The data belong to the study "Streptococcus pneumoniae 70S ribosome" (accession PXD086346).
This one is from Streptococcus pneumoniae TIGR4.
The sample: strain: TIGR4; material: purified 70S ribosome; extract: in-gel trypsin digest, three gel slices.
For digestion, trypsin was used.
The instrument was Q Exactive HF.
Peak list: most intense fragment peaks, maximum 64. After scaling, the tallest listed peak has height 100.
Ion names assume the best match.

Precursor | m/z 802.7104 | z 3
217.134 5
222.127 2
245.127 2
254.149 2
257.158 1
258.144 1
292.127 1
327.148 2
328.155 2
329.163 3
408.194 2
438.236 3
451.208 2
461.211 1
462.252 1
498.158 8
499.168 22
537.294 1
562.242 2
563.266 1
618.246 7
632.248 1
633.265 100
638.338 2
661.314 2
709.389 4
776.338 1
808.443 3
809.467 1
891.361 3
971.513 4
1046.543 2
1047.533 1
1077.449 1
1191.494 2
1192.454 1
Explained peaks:
971.513  y(8)
709.389  y(6)
438.236  y(3)
808.443  y(7)
891.361  b(8)
1191.494  b(11)
562.242  b(5)
638.338  y(5)
661.314  b(6)
1077.449  b(10)
776.338  b(7)
257.158  y(2)-H2O
258.144  a(3)
537.294  y(4)
Assignment: TPSFEVDDEGNPFYVATVYQK
Confidence: 0.90
Molecular formula: C110H156N24O37 | Precursor error: +1.3 ppm | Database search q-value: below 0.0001 | Organism: Streptococcus pneumoniae | Measured neutral mass: 2405.109 Da | Residues the ladder does not order: T1-E5, E9-G10, P12-F13, Y19-K21